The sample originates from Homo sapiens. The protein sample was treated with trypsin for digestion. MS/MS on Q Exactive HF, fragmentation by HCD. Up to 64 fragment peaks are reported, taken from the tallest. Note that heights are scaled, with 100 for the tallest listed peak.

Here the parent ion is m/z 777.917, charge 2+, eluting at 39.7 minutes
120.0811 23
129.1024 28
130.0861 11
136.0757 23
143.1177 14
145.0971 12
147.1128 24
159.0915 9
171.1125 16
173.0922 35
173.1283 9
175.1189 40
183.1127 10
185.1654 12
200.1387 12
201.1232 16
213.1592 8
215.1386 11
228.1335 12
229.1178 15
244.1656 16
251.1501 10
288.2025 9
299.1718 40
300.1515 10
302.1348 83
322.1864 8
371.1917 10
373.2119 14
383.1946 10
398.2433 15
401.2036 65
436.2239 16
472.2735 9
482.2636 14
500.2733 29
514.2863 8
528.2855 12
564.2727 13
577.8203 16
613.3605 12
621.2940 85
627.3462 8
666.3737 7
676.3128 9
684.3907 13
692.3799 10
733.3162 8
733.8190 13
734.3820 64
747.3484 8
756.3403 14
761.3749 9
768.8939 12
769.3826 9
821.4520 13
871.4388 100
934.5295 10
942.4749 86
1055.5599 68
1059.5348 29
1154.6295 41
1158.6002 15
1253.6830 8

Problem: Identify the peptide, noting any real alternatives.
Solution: TAEVVLAHLGGGSTSR, 99%

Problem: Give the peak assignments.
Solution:
- 143.1177: LG-CO internal
- 145.0971: a2
- 171.1125: LG internal
- 173.0922: b2
- 175.1189: y1
- 185.1654: VL-CO internal
- 201.1232: EV-CO internal
- 213.1592: VL internal
- 228.1335: LGG internal
- 229.1178: EV internal
- 251.1501: HL internal
- 302.1348: b3
- 322.1864: LAH internal
- 383.1946: b4-H2O
- 401.2036: b4
- 436.2239: y9++
- 472.2735: a5
- 482.2636: b5-H2O
- 500.2733: b5
- 528.2855: y11++
- 564.2727: y6
- 577.8203: y12++
- 613.3605: b6
- 621.2940: y7
- 627.3462: y13++
- 666.3737: b7-H2O
- 684.3907: b7
- 734.3820: y8
- 821.4520: b8
- 871.4388: y9
- 934.5295: b9
- 942.4749: y10
- 1055.5599: y11
- 1154.6295: y12
- 1253.6830: y13

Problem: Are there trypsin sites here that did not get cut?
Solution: Zero.